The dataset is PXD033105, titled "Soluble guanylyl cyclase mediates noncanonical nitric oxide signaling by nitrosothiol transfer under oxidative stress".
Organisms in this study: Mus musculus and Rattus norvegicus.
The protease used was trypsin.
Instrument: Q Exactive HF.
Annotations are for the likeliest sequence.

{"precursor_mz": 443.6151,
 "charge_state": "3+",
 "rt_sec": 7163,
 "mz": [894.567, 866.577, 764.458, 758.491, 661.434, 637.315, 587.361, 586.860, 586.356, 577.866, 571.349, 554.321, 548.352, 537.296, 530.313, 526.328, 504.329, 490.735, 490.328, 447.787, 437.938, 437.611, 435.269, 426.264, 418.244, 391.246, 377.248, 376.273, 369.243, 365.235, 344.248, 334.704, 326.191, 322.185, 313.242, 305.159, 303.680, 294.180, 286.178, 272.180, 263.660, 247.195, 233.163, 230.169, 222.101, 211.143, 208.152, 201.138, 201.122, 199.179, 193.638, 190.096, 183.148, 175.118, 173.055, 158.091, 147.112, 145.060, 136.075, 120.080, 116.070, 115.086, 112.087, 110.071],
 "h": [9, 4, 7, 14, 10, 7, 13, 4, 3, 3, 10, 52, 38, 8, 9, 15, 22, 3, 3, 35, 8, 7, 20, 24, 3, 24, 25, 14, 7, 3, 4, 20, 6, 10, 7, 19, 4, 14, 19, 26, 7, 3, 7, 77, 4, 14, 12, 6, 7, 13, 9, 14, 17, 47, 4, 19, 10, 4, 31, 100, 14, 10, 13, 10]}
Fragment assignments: 112.09 = imm(R-NH3); 120.08 = imm(F); 158.09 = y1-NH3; 175.12 = y1; 183.15 = int PL-CO; 193.64 = b1^2+; 211.14 = int PL; 230.17 = cleaved tag; 286.18 = b3^2+; 305.16 = y2-NH3; 322.19 = y2; 326.19 = b4-NH3^2+; 334.70 = b4^2+; 391.25 = b5^2+; 418.24 = y3-NH3; 426.26 = b2-NH3; 435.27 = y3; 437.61 = p-H2O^3+; 437.94 = p-NH3^3+; 447.79 = b6^2+; 504.33 = b7^2+; 548.35 = y4; 554.32 = b3-NH3; 571.35 = b3; 577.87 = b8^2+; 661.43 = y5; 758.49 = y6; 764.46 = b5-NH3; 866.58 = a6; 894.57 = b6
Best match: [TMT6plex]-RGQPLLLFR (99%)
PTMs: a TMT 6/10/11-plex tag on the N-terminus
Elemental formula: C59[13C]4H106N17[15N]O13
Monoisotopic mass: 1327.8291 Da
Matched intensity: 67%
Cleavages seen: 7 of 8
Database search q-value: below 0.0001
Protein match: D-3-phosphoglycerate dehydrogenase (Phgdh, O08651)
Location: 461-469
Organism: Rattus norvegicus
Measured neutral mass: 1327.823 Da